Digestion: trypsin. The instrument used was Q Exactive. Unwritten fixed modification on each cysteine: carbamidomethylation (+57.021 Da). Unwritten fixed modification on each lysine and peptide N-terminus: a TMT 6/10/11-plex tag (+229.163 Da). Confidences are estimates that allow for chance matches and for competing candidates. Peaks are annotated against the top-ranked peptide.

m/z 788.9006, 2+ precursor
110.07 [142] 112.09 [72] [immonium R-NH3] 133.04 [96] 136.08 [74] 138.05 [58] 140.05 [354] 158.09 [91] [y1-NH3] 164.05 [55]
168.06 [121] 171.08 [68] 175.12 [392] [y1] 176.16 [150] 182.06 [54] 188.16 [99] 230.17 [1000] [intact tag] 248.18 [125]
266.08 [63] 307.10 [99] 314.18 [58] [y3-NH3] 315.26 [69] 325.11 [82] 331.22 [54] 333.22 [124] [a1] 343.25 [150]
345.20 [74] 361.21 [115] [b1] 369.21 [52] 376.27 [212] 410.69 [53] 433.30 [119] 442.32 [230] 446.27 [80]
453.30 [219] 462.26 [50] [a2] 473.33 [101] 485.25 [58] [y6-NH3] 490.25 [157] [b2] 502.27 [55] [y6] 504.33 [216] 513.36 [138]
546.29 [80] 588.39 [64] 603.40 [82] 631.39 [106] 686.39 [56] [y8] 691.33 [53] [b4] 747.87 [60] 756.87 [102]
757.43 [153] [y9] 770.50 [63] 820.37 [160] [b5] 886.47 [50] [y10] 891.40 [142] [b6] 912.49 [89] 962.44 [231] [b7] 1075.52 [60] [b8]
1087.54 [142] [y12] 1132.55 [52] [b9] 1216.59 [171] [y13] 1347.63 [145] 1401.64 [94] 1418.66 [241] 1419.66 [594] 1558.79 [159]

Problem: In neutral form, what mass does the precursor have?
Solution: Neutral mass = 2 × (m/z − 1.00728) = 1575.787 Da.

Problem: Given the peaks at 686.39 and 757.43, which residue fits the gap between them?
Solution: The gap equals 71.04 and corresponds to alanine (A), which has a residue mass of 71.04.

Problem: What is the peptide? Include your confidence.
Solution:
  MESNEAALGGGGVR	0.99

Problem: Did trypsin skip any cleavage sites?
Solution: No, none.

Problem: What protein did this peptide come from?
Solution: Uncharacterized protein (NEMVEDRAFT_v1g242599, A7S3G5), residues 330 to 343.

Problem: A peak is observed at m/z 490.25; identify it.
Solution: The m/z 490.25 peak is b2, meaning the first 2 residues (ME), charge 1+.